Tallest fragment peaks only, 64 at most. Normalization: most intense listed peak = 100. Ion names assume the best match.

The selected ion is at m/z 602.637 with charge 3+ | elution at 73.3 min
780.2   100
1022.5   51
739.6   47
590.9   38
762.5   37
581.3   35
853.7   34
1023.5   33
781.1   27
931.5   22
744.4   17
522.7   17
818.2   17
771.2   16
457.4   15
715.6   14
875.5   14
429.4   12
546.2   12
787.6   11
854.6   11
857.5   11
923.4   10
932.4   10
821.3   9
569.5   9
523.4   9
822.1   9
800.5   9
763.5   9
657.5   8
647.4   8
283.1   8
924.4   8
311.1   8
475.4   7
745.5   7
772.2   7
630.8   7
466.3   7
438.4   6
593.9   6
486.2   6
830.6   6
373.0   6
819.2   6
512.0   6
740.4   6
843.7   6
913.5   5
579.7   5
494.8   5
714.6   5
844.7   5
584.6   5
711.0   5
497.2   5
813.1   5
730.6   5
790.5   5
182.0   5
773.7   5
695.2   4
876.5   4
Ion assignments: y4 = 475.4, y6 +TA = 647.4, y7 +D = 762.5, y8 +L = 875.5, y8²⁺ = 438.4, y9²⁺ +I = 494.8, b2 +YF = 311.1, b4 +AD = 497.2, b8 = 931.5, b8²⁺ = 466.3, b9²⁺ +L = 522.7, b11²⁺ +DT = 630.8, b15²⁺ = 830.6, y7-H2O = 744.4, y8-H2O = 857.5, y8-H2O²⁺ = 429.4, y14-H2O²⁺ = 739.6, b7-H2O = 800.5, b8-H2O = 913.5, b12-H2O²⁺ = 657.5, a2 = 283.1, y4-H2O or b8-H2O²⁺ = 457.4, y7 iso1 = 763.5, y8 iso1 = 876.5, b8 iso1 = 932.4
Call: YFADYGTILDTANTLK [0.99]
Formula: C83H124N18O27
Calculated mass: 1804.8883 Da
Matched intensity: 35%
Cleavages seen: 9 of 15
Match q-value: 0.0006
Protein: Multiple sugar transport system substrate-binding protein (SAMN02745229_02958, A0A1M6AGV5)
Residues: 184-199
Species: Butyrivibrio fibrisolvens
Order not shown by the fragments: Y1-F2, A3-D4, Y5-T7, N13-L15

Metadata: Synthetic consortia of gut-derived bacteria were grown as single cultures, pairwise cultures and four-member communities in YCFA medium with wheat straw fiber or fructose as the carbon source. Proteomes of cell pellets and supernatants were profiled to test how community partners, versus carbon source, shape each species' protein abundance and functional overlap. Sample details: medium: YCFA medium. Digestion of the proteins employed trypsin. Fragmentation type: CID. Expect fragment mass errors of up to 0.5 m/z.